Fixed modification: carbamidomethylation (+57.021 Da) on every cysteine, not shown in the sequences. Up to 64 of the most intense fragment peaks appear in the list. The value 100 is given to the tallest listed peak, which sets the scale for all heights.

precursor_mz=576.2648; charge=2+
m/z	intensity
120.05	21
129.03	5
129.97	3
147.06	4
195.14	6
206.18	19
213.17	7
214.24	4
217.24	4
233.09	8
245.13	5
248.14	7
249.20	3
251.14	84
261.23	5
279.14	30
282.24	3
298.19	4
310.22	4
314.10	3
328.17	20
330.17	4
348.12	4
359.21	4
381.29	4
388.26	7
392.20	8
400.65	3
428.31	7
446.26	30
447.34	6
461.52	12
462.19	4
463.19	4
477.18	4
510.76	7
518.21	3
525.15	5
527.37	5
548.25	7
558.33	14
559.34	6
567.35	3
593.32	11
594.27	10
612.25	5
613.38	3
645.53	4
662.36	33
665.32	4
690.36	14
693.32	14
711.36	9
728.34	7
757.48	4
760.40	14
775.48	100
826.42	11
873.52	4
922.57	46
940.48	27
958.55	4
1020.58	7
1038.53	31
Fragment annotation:
147.06 y1
248.14 y2
446.26 y4
593.32 y5
760.40 y6
873.52 y7
1020.58 y8
510.76 y8(2+)
279.14 b2
392.20 b3
129.03 y1-H2O
662.36 y6-H3PO4
775.48 y7-H3PO4
388.26 y7-H3PO4(2+)
922.57 y8-H3PO4
261.23 b2-H2O
251.14 a2
567.35 precursor-H2O(2+)
120.05 imm(F)
447.34 y4 13C
Likeliest peptide: MFLS[Phospho]FPTTK
Reliability: 0.99
Mods: phosphorylation on S4
Molecular formula: C51H79N10O16PS
Calculated mass: 1150.5134 Da
Explained intensity: 57%
From protein: Hemoglobin subunit alpha (HBA1, P69905)
Residues: 33-41
Observed mass: 1150.515 Da

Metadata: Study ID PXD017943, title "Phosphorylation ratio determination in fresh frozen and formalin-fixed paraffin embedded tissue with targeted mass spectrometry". Sample organism: Homo sapiens. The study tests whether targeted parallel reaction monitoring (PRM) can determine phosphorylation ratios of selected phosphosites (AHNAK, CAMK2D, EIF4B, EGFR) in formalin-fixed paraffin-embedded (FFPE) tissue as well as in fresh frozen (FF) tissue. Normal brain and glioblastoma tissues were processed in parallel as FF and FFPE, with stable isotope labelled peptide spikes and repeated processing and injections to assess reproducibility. The data come from Orbitrap Fusion Lumos. Low-resolution MS/MS; allow 0.5 m/z on fragment masses.